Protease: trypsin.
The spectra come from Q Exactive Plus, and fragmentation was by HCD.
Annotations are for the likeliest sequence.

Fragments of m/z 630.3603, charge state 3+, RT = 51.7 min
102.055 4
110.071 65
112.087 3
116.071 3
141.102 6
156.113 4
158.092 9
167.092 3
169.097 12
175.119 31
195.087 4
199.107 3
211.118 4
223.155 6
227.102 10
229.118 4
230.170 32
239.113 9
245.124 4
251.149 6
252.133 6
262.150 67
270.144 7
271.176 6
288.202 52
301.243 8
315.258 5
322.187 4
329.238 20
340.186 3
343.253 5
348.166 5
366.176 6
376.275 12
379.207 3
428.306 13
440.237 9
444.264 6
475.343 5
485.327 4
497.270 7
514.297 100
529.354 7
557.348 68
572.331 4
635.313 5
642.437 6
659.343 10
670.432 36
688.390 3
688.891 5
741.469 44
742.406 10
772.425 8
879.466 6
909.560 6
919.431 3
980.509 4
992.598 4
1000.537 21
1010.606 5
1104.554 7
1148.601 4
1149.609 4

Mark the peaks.
175.119 = y1 +R, 288.202 = y2 +L, 514.297 = y4 +PQ(deam), 742.406 = y6 +LD, 879.466 = y7 +H, 440.237 = y7++, 980.509 = y8 +T, 1148.601 = y10 +PA, 329.238 = b1 +(tmt)-V, 428.306 = b2 +V, 557.348 = b3 +E, 670.432 = b4 +I, 741.469 = b5 +A, 909.560 = b7 +PA, 1010.606 = b8 +T, 688.390 = b11++ +HLD, 158.092 = y1-NH3, 271.176 = y2-NH3, 497.270 = y4-NH3, 992.598 = b8-H2O, 301.243 = a1, 529.354 = a3, 642.437 = a4, 141.102 = int AP-CO, 169.097 = int AP, 199.107 = int PQ(deam)-CO, 211.118 = int TH-CO, 223.155 = int HL-CO, 227.102 = int PQ(deam), 229.118 = int VE, 239.113 = int TH, 251.149 = int HL, 252.133 = int PAT-H2O, 270.144 = int PAT, 340.186 = int PQ(deam)L, 366.176 = int HLD, 635.313 = int PATHLD, 102.055 = Imm-E, 110.071 = Imm-H, 112.087 = Imm-R-NH3, 230.170 = tag ion, 688.891 = b11++ isotope, 1149.609 = y10 isotope

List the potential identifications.
(tmt)-VVEIAPATHLDPQ(deam)LR
Probability: 98%

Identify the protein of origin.
Pyruvate carboxylase, mitochondrial (Pc, Q05920), residues 274 to 288; the same sequence is also encoded elsewhere (other genes: 1).

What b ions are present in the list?
b1, b2, b3, b4, b5, b7, b8 and b11.

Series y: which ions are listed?
y1, y2, y4, y6, y7, y8 and y10.